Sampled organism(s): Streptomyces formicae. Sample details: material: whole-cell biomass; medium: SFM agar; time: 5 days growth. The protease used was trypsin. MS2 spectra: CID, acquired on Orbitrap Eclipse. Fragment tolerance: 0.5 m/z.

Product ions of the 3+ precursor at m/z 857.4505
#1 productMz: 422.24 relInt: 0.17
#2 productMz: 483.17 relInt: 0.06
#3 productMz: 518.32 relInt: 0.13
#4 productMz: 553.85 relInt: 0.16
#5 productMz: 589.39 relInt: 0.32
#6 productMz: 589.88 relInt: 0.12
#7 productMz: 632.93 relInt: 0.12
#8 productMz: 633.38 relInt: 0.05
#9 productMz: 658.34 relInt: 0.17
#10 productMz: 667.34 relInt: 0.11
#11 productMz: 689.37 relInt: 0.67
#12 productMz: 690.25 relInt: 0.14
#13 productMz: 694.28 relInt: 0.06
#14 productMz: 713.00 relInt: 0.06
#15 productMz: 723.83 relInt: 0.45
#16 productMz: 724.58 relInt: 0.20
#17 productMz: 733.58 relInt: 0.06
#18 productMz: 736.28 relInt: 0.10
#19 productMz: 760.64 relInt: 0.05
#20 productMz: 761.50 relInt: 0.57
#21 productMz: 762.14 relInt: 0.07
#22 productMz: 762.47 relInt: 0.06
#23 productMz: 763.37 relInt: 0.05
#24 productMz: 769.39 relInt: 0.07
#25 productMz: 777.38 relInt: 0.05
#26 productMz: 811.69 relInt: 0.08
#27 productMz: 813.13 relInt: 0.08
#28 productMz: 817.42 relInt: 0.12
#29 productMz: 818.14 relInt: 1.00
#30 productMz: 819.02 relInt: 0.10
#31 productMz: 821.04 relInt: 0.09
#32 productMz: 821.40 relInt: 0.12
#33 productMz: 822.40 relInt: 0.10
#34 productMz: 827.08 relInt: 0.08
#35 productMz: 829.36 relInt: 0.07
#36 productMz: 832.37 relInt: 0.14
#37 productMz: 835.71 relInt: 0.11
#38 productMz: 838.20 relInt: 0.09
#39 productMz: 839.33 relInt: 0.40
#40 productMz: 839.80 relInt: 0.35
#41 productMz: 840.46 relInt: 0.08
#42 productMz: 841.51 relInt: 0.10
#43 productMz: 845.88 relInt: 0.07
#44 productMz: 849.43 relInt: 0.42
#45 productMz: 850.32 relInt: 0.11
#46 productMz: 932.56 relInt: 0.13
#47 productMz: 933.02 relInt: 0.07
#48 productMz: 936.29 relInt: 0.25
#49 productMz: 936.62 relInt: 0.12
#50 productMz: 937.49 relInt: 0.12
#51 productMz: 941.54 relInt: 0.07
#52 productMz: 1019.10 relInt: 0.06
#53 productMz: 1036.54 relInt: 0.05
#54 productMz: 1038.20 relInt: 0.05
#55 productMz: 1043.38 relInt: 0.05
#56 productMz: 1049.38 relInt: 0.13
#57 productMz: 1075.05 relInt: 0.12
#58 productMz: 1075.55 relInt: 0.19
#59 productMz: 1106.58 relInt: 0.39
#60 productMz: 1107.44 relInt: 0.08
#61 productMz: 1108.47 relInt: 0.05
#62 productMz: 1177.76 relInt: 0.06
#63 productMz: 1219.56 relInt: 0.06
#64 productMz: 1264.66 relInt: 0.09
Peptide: [TMTpro]-TFLAQVAAASSIGISC[Carbamidomethyl]PGLSC[Carbamidomethyl]R (0.90)
Molecular formula: C104[13C]7H185N29[15N]2O34S2
Calculated monoisotopic mass: 2569.3317 Da
Intensity explained: 58%
Bonds covered: 9 of 21
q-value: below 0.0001
Taxon: Streptomyces formicae
Stretches of unproven order: T1-A9, P17-L19, S20-R22
Identified fragments: 422.24 [y3], 518.32 [y4-17 or b7^2], 553.85 [y10^2 or b8^2], 589.39 [b9^2], 689.37 [y6], 690.25 [y6 iso1], 723.83 [b12-18^2 or y14-18^2], 761.50 [b13^2], 818.14 [b14^2], 832.37 [y7-17], 849.43 [y7], 850.32 [y7 iso1], 932.56 [b16-18^2], 936.29 [y8], 941.54 [b16^2], 1049.38 [y9], 1075.55 [b19^2], 1106.58 [y10], 1107.44 [y10 iso1], 1177.76 [b9], 1219.56 [y11], 1264.66 [b10]